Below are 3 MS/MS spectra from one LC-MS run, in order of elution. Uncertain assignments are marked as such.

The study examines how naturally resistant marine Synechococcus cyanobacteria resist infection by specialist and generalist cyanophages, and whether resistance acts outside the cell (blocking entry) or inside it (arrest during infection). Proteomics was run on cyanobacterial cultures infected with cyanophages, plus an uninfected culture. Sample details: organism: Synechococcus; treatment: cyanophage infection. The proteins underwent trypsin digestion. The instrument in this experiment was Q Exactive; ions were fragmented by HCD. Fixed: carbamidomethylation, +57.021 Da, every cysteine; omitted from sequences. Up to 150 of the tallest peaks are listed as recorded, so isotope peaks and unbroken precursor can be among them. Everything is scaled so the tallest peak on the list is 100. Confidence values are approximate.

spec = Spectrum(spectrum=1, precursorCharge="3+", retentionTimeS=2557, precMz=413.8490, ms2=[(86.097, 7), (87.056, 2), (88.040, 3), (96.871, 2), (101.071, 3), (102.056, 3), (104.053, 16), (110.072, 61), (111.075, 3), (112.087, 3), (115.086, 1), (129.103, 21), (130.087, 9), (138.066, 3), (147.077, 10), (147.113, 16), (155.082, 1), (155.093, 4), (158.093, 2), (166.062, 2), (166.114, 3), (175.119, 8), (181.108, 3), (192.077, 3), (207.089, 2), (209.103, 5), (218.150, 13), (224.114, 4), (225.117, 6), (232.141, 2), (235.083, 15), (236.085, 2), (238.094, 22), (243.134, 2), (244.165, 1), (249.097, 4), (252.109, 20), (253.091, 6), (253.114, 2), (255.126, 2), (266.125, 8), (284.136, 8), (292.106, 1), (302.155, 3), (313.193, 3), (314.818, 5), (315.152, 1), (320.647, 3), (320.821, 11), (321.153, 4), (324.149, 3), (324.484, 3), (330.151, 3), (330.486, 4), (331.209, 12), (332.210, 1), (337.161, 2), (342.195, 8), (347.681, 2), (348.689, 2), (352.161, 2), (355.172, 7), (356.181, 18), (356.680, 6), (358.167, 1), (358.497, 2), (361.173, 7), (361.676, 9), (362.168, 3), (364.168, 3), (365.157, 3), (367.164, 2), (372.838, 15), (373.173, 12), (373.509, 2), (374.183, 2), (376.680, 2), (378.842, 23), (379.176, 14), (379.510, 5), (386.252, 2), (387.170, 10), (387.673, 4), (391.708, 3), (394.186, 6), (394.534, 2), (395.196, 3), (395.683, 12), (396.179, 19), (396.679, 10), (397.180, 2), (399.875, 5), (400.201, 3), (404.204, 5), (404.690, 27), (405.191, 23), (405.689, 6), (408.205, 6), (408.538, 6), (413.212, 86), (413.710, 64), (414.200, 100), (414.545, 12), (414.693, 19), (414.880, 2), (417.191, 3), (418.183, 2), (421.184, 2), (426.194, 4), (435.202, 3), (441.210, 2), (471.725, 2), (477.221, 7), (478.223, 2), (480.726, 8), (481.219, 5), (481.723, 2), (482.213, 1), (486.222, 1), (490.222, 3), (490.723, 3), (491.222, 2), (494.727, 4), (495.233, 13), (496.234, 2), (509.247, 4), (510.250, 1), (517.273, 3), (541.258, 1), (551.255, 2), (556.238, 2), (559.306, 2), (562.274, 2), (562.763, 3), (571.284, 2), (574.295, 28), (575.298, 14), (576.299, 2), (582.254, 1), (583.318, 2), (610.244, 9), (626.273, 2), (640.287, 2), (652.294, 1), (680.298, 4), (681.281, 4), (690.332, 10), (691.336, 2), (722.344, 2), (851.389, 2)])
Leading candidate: not identified

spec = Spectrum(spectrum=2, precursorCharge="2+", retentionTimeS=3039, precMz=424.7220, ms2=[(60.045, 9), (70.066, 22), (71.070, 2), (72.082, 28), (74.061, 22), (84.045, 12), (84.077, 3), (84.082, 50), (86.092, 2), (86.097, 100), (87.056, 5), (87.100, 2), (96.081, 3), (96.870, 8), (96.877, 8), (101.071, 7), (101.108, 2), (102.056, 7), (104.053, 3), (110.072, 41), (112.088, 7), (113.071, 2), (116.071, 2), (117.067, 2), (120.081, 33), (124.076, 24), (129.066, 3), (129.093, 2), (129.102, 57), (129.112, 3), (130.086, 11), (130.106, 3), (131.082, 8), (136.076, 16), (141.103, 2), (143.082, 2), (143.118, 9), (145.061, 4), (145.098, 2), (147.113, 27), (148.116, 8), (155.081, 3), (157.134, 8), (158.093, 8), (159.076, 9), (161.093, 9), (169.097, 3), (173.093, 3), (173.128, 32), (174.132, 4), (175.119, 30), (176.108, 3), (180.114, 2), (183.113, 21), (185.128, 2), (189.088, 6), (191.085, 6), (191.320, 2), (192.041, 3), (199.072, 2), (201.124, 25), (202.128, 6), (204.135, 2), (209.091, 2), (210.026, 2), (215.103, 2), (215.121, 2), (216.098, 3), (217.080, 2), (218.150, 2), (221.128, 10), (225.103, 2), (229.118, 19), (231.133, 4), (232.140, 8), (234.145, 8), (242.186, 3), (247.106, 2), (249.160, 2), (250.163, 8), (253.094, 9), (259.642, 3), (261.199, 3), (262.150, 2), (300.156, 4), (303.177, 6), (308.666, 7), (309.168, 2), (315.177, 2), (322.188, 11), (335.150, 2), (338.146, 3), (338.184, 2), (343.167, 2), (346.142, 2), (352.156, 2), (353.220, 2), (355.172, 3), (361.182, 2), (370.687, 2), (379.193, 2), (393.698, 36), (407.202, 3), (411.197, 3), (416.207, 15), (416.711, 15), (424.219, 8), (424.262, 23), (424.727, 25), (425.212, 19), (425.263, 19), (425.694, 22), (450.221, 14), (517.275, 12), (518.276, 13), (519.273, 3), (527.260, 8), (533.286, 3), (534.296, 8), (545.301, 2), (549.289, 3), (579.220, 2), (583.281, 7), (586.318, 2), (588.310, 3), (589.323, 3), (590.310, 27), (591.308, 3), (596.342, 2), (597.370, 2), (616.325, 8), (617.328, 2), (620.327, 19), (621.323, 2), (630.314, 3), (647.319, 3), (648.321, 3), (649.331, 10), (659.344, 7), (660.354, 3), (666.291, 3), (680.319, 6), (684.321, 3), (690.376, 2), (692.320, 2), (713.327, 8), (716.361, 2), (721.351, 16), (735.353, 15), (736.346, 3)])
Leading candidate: LDAVSESK - 0.90
Chemical formula: C35H61N9O15
Bonds covered: 6 of 7
Labelled peaks: imm(S) at 60.045 | imm(V) at 72.082 | imm(E-18) at 84.045 | imm(K-17) at 84.082 | imm(L/I) at 86.097 | imm(L/I) M+1 at 87.100 | imm(K) at 101.108 | imm(E) at 102.056 | y1-18 at 129.102 | y1-17 at 130.086 | y1-18 M+1 at 130.106 | y1 at 147.113 | y1 M+1 at 148.116 | a2 at 201.124 | a2 M+1 at 202.128 | b2 at 229.118 | y2 at 234.145 | b3 at 300.156 | parent-17^2 at 416.207 | parent-17^2 M+1 at 416.711 | y4 at 450.221 | y5 at 549.289 | y6 at 620.327 | b7-18 at 684.321 | y7 at 735.353

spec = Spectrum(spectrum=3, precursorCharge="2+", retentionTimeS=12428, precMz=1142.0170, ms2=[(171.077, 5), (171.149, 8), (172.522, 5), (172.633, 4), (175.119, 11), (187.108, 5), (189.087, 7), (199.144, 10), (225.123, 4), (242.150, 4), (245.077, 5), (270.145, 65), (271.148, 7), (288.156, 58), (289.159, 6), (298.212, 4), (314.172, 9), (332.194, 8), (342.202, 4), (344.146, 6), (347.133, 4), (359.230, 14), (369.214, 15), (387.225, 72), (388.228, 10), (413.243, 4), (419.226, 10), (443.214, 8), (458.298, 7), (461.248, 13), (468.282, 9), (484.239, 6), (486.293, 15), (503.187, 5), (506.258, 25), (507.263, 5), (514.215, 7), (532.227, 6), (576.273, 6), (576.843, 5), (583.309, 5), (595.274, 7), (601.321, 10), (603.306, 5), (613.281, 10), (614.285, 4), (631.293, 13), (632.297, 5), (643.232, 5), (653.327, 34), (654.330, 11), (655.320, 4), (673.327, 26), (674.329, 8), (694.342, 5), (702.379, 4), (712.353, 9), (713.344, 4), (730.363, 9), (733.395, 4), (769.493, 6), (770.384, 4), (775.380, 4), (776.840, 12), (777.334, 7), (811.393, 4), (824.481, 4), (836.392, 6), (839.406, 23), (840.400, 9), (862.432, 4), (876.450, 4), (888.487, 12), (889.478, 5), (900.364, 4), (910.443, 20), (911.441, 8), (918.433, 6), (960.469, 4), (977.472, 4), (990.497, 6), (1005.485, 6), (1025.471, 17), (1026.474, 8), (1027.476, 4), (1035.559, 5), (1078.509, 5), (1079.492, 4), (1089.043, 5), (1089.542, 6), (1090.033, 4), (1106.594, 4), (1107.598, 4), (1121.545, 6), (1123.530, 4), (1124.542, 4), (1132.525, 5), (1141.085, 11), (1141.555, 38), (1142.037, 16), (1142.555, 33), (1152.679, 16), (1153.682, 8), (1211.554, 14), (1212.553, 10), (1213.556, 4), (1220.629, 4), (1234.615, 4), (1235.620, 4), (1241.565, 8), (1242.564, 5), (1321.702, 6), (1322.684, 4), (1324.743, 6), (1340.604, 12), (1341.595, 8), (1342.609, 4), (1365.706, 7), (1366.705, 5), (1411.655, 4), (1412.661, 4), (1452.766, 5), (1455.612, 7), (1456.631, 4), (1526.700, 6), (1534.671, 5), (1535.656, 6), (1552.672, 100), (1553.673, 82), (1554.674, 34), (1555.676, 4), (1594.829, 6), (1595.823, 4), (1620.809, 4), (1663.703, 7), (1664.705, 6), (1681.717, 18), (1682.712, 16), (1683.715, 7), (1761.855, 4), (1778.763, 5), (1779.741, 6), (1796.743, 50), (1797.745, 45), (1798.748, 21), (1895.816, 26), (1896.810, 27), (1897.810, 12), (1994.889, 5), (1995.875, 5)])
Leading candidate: not identified